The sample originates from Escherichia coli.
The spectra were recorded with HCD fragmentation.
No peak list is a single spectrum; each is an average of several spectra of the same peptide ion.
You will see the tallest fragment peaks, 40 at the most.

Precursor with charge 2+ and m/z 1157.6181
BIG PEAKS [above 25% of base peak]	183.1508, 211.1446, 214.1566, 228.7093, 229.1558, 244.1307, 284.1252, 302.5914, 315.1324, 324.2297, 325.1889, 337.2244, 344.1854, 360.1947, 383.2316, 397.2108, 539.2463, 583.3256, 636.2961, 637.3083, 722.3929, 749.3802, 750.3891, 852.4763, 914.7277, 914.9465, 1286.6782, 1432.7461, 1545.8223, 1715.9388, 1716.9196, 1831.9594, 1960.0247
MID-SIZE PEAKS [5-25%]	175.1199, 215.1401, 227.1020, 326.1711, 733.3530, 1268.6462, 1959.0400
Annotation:
y1	175.1199
a2	215.1401
y11-NH3	1268.6462
y12	1432.7461
y13	1545.8223
y15	1715.9388
y15 M+1	1716.9196
y18	1959.0400
y18 M+1	1960.0247
ID: Q[+0.9840]IIGADGLIFQDLNDLIEAVR
ID confidence: weak, 45%
Lower-ranked matches: QIIGADGLIFQ[+0.9840]DLNDLIEAVR, very weak, 35%; QIIGADGLIFQDLN[+0.9840]DLIEAVR, very weak, 5%